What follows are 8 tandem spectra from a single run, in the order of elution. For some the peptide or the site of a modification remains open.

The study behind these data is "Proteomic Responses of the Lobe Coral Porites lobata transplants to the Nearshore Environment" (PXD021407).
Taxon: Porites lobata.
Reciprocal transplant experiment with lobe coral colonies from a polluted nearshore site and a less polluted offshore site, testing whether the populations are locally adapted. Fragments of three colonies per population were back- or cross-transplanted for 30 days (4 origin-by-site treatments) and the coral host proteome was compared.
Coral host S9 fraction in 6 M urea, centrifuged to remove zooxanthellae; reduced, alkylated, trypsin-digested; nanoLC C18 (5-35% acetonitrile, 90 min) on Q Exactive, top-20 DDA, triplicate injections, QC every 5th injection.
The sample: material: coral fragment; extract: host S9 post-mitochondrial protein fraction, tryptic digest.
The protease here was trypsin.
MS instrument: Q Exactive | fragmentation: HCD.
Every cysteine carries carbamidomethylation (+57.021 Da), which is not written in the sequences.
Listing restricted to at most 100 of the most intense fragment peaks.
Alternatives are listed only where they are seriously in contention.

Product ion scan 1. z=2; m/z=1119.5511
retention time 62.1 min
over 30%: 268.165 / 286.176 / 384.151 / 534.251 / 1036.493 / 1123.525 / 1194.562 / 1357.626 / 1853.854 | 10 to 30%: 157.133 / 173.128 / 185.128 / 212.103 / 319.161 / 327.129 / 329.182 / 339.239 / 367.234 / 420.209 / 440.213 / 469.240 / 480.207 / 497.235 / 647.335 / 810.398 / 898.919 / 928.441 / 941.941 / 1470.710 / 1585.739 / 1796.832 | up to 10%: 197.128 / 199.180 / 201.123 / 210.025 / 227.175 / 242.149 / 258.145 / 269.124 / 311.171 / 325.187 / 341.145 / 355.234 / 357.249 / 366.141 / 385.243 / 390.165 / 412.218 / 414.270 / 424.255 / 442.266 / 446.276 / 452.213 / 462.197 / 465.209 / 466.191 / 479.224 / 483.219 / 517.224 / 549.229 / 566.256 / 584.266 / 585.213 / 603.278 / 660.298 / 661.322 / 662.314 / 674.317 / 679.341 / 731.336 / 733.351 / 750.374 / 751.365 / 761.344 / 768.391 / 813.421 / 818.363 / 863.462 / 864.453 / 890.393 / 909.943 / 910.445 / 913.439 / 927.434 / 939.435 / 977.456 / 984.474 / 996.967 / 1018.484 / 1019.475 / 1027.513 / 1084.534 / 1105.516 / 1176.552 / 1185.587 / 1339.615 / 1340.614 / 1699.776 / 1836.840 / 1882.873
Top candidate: unassigned

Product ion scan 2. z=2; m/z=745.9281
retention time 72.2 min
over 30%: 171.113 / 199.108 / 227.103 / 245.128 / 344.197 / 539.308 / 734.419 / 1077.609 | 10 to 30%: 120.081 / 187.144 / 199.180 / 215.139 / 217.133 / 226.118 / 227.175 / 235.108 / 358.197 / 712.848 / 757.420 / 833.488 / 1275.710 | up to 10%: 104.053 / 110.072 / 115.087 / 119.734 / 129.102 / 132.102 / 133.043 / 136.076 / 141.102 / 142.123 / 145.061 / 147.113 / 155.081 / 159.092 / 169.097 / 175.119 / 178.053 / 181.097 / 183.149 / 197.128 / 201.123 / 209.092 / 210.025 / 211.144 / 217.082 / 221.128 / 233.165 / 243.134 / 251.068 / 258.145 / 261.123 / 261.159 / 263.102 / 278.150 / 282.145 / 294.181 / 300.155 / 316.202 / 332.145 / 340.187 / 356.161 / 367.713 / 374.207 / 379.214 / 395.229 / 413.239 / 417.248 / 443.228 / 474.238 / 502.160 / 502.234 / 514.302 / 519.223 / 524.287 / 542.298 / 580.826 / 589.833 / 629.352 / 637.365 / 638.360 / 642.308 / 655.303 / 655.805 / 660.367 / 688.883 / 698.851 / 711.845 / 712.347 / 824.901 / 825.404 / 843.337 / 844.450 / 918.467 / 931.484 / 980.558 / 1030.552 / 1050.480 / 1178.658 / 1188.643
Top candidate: ITPTPFVPYSVLR via the M+1 peak (confidence 99%)
Taxon: Porites lobata
Fragment ions: 175.119: y1; 637.365: y5; 734.419: y6; 367.713: y6²⁺; 833.488: y7; 417.248: y7²⁺; 980.558: y8; 1077.609: y9; 539.308: y9²⁺; 1178.658: y10; 589.833: y10²⁺; 1275.710: y11; 638.360: y11²⁺; 688.883: y12²⁺; 215.139: b2; 413.239: b4; 580.826: y10-H2O²⁺; 629.352: y11-H2O²⁺; 197.128: b2-H2O; 294.181: b3-H2O; 395.229: b4-H2O; 187.144: a2; 282.145: internal TPT-H2O; 300.155: internal TPT; 344.197: internal PFV; 443.228: internal PTPF; 542.298: internal PTPFV; 120.081: imm(F); 136.076: imm(Y)

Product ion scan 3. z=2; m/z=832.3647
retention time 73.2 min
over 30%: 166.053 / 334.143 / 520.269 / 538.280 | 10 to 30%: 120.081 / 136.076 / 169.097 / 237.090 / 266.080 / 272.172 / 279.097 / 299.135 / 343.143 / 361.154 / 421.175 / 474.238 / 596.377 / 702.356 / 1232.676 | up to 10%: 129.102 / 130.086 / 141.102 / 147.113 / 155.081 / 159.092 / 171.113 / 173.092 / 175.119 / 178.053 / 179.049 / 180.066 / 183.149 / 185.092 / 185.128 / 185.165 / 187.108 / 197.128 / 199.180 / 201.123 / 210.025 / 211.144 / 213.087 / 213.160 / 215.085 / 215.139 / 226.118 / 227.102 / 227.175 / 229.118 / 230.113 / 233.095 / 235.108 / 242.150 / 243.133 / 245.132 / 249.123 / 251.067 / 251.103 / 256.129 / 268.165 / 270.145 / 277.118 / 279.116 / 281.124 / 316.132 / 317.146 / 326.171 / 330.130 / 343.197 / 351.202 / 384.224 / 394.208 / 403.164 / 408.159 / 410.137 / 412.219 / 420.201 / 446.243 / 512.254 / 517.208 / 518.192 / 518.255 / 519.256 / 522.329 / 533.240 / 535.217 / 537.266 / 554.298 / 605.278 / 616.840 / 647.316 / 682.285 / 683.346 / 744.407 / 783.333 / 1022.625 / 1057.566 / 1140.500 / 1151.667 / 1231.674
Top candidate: MTQIMFETFNSPAM(ox) (confidence 99%)
Fragment ions: 166.053: y1; 237.090: y2; 334.143: y3; 421.175: y4; 535.217: y5; 682.285: y6; 783.333: y7; 233.095: b2; 361.154: b3; 474.238: b4; 605.278: b5; 173.092: y2-CH4SO; 270.145: y3-CH4SO; 316.132: y3-H2O; 403.164: y4-H2O; 517.208: y5-H2O; 518.192: y5-NH3; 215.085: b2-H2O; 343.143: b3-H2O; 446.243: a4; 256.129: internal SPA; 281.124: internal NSP-H2O; 299.135: internal NSP; 343.197: internal TQI; 408.159: internal MFE; 120.081: imm(F)

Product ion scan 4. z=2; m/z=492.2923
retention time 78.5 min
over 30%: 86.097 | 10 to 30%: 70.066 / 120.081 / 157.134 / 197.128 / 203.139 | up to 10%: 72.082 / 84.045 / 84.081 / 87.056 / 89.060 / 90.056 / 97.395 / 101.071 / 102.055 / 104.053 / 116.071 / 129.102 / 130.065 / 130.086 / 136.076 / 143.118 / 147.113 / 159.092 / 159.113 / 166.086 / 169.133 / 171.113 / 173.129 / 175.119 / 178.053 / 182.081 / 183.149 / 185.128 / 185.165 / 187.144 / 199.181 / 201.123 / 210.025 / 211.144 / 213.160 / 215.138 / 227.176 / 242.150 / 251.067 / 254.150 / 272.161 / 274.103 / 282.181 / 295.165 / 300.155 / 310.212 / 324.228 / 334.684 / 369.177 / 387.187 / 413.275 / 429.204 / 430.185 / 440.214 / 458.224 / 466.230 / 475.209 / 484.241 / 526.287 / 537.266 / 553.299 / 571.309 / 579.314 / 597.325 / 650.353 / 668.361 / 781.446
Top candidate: AISADLPLLA (confidence 98%)
Taxon: Porites lobata
Fragment ions: 90.056: y1; 203.139: y2; 413.275: y4; 185.128: b2; 272.161: b3; 458.224: b5; 571.309: b6; 668.361: b7; 781.446: b8; 254.150: b3-H2O; 440.214: b5-H2O; 553.299: b6-H2O; 650.353: b7-H2O; 157.134: a2; 173.129: internal IS-CO; 183.149: internal LP-CO; 199.181: internal LL-CO; 201.123: internal IS; 211.144: internal LP; 227.176: internal LL; 274.103: internal SAD; 300.155: internal ADL; 324.228: internal LPL; 387.187: internal ISAD; 70.066: imm(P); 86.097: imm(L/I)

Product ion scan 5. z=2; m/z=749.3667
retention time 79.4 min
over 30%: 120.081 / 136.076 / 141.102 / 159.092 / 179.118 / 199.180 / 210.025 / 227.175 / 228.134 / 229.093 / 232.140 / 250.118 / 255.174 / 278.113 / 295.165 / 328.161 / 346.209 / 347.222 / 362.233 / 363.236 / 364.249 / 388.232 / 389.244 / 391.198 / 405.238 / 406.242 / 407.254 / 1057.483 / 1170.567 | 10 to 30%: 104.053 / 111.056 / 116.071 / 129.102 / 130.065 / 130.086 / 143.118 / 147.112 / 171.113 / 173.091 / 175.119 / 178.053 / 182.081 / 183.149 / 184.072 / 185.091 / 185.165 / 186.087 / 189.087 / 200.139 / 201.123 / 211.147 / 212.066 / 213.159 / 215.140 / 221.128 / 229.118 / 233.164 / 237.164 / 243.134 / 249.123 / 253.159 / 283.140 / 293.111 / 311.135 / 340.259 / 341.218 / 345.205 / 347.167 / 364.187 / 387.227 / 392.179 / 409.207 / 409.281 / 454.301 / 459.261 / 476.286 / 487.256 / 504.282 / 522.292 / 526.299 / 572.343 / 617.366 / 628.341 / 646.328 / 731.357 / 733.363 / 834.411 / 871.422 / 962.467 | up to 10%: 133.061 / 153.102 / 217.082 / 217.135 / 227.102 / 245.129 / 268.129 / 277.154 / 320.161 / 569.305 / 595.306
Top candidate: NNVLGEFEEFATK (confidence 99%)
Taxon: Porites lobata
Fragment ions: 147.112: y1; 595.306: y5; 871.422: y7; 1057.483: y9; 1170.567: y10; 229.093: b2; 328.161: b3; 129.102: y1-H2O; 130.086: y1-NH3; 212.066: b2-NH3; 311.135: b3-NH3; 120.081: imm(F)

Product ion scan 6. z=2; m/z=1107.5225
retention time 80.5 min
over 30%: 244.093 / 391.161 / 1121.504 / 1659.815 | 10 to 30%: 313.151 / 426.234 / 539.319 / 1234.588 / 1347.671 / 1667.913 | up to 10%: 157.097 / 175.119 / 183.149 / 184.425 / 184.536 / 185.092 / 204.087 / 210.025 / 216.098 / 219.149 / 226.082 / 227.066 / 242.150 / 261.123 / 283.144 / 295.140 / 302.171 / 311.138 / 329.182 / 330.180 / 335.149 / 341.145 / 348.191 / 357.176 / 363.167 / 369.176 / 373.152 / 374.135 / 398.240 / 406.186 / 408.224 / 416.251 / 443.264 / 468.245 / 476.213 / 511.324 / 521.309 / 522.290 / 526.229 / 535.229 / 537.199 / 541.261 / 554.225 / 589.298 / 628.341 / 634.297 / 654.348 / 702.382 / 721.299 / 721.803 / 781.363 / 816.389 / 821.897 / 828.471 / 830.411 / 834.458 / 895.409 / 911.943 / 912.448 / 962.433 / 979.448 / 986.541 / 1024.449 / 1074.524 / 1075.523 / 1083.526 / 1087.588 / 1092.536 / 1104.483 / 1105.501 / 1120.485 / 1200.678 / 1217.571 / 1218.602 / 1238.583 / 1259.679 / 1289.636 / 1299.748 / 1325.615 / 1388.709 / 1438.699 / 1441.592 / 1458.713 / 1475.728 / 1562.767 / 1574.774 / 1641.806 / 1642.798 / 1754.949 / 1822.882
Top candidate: DQFYPSQLLPENFVEACR via the M+1 peak (confidence 99%)
Taxon: Porites lobata
Fragment ions: 175.119: y1; 335.149: y2; 406.186: y3; 535.229: y4; 634.297: y5; 781.363: y6; 895.409: y7; 1024.449: y8; 1121.504: y9; 1234.588: y10; 1347.671: y11; 1475.728: y12; 1562.767: y13; 1659.815: y14; 830.411: y14²⁺; 1822.882: y15; 911.943: y15²⁺; 244.093: b2; 391.161: b3; 554.225: b4; 979.448: b8; 1092.536: b9; 1104.483: y9-NH3; 1217.571: y10-NH3; 1458.713: y12-NH3; 1641.806: y14-H2O; 1642.798: y14-NH3; 821.897: y14-NH3²⁺; 226.082: b2-H2O; 227.066: b2-NH3; 373.152: b3-H2O; 374.135: b3-NH3; 537.199: b4-NH3; 962.433: b8-NH3; 1074.524: b9-H2O; 216.098: a2; 363.167: a3; 526.229: a4; 157.097: internal PS-CO; 185.092: internal PS; 242.150: internal QL; 261.123: internal YP; 283.144: internal FY-CO; 295.140: internal PSQ-H2O; 311.138: internal FY; 313.151: internal PSQ; 329.182: internal SQL; 341.145: internal PEN; 426.234: internal PSQL; 476.213: internal YPSQ; 539.319: internal PSQLL; 912.448: y15²⁺ isotope; 1075.523: b9-H2O isotope

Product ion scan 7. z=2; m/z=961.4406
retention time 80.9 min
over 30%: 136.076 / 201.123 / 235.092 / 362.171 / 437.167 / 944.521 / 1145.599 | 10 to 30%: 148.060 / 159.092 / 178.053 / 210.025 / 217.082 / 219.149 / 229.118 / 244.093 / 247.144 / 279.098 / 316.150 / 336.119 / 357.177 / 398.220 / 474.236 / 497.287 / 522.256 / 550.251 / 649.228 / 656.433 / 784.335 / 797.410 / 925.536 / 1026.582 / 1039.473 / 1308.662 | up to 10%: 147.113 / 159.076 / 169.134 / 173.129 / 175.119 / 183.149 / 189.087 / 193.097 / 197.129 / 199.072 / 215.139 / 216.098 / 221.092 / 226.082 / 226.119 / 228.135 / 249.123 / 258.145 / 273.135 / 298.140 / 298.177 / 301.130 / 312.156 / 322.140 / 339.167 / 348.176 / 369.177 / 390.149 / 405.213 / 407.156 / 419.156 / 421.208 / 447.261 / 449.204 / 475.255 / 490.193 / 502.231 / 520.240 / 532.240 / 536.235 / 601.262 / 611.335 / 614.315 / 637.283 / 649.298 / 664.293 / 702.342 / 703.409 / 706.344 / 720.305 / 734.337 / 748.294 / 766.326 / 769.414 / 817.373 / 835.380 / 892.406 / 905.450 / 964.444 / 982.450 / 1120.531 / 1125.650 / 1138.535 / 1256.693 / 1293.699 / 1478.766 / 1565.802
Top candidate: FVDLSGDTFGVTGYDLSE (confidence 99%)
Taxon: Porites lobata
Fragment ions: 148.060: y1; 235.092: y2; 348.176: y3; 784.335: y7; 247.144: b2; 362.171: b3; 475.255: b4; 734.337: b7; 835.380: b8; 982.450: b9; 1039.473: b10; 1138.535: b11; 217.082: y2-H2O; 766.326: y7-H2O; 817.373: b8-H2O; 964.444: b9-H2O; 1120.531: b11-H2O; 219.149: a2; 447.261: a4; 706.344: a7; 258.145: internal LSG; 298.140: internal DLS-H2O; 316.150: internal DLS; 322.140: internal TGY; 336.119: internal GYD; 405.213: internal TFGV; 421.208: internal VTGY; 437.167: internal TGYD; 449.204: internal GYDL; 136.076: imm(Y)

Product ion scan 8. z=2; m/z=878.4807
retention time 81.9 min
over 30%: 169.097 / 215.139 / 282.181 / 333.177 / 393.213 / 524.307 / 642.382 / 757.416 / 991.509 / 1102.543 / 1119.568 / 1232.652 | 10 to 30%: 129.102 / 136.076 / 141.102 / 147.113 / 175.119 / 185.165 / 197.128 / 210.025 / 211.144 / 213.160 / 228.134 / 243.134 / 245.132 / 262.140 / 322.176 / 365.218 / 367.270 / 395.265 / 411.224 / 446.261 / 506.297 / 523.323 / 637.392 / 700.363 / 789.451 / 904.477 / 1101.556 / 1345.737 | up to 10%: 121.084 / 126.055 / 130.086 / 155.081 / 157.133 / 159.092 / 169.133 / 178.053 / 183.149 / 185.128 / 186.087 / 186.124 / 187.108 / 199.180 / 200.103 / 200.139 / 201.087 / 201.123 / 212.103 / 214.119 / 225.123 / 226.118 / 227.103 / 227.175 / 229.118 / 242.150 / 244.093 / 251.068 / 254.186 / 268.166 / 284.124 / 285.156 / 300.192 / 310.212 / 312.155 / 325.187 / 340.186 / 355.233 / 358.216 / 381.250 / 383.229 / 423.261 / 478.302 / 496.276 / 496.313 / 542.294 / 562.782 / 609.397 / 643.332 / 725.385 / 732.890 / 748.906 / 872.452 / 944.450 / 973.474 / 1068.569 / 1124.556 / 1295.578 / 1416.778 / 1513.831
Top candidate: ELPALIQSN(deam)FPVLADK (confidence 99%)
Taxon: Porites lobata
Fragment ions: 147.113: y1; 262.140: y2; 333.177: y3; 446.261: y4; 642.382: y6; 789.451: y7; 904.477: y8; 991.509: y9; 1119.568: y10; 1232.652: y11; 1345.737: y12; 1416.778: y13; 1513.831: y14; 757.416: y14²⁺; 243.134: b2; 340.186: b3; 411.224: b4; 524.307: b5; 637.392: b6; 129.102: y1-H2O; 130.086: y1-NH3; 1101.556: y10-H2O; 1102.543: y10-NH3; 748.906: y14-NH3²⁺; 225.123: b2-H2O; 322.176: b3-H2O; 393.213: b4-H2O; 506.297: b5-H2O; 215.139: a2; 383.229: a4; 496.313: a5; 609.397: a6; 141.102: internal PA-CO; 157.133: internal AL-CO; 169.097: internal PA; 169.133: internal PV-CO; 183.149: internal LP-CO; 185.128: internal AL; 185.165: internal VL-CO; 197.128: internal PV; 199.180: internal LI-CO; 211.144: internal LP; 213.160: internal VL; 227.175: internal LI; 242.150: internal IQ; 282.181: internal LPA; 310.212: internal PVL; 355.233: internal LIQ; 381.250: internal PVLA; 395.265: internal LPAL; 496.276: internal PVLAD; 523.323: internal PALIQ